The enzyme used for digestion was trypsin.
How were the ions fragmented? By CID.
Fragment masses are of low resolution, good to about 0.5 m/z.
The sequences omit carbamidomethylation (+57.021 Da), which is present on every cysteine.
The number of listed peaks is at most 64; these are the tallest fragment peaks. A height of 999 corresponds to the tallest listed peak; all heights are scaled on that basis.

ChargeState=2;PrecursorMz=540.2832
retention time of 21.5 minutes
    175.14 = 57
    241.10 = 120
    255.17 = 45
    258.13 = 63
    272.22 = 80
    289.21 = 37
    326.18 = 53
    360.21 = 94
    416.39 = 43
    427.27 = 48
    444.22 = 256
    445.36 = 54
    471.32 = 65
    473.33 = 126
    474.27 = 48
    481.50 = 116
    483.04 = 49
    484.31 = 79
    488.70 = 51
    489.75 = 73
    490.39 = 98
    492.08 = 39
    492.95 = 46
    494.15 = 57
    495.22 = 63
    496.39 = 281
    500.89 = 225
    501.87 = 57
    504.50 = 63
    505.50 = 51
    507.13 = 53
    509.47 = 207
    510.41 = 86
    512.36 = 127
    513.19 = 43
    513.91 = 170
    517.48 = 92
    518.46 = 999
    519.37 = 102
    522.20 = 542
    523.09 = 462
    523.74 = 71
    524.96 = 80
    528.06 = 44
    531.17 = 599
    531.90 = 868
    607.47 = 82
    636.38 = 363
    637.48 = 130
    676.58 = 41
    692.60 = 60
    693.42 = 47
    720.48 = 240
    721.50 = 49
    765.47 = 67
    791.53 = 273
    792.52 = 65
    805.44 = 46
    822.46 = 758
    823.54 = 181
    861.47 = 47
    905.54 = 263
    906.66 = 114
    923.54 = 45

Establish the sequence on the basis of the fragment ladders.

The uncharged mass of the precursor at m/z 540.2832 (2+) is 1078.552 Da.

y ladder (C-terminus first), start = water + proton (19.018):
y1 175.14: +156.12 = R
y2 289.21: +114.07 = N
y3 360.21: +71.00 = A
y4 473.33: +113.12 = L/I
y5 636.38: +163.05 = Y
y6 765.47: +129.09 = E
y7 822.46: +56.99 = G
The last y ion falls 257.10 short of MH+, which corresponds to tentatively A + W, or C(+57.02) + P, or E + K/Q, or R + T, order unknown

Reading the b ions from the N-terminus, with a proton (1.007) as the start:
b2 258.13: +257.12 = tentatively A + W, or C(+57.02) + P, or E + K/Q, or R + T, order unknown
b(n) 444.22: +186.09 = tentatively W, or A + D, or E + G, or S + V, order unknown
b(n) 607.47: +163.25 = Y
b(n) 720.48: +113.01 = L/I
b(n) 791.53: +71.05 = A
b(n) 905.54: +114.01 = N
MH+ minus water minus the last b ion: 156.01 = R

Partial sequence: [gap 257.12]GEYLANR. Mass does not tell L from I, so L stands for either.

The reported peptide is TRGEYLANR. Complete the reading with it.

The gap of 257.12 is TR, calculated 257.149.
Whole peptide: calculated 1078.552 Da, measured 1078.552.

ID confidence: almost certain
What each peak is:
| m/z | ion |
|---|---|
| 175.14 | y1 |
| 289.21 | y2 |
| 360.21 | y3 |
| 473.33 | y4 |
| 636.38 | y5 |
| 765.47 | y6 |
| 822.46 | y7 |
| 489.75 | y8 2+ |
| 258.13 | b2 |
| 444.22 | b4 |
| 607.47 | b5 |
| 720.48 | b6 |
| 791.53 | b7 |
| 905.54 | b8 |
| 272.22 | y2-NH3 |
| 805.44 | y7-NH3 |
| 241.10 | b2-NH3 |
| 427.27 | b4-NH3 |
| 531.17 | parent-H2O 2+ |
| 445.36 | b4 isotope |
| 474.27 | y4 isotope |
| 637.48 | y5 isotope |
| 721.50 | b6 isotope |
| 792.52 | b7 isotope |
| 823.54 | y7 isotope |
| 906.66 | b8 isotope |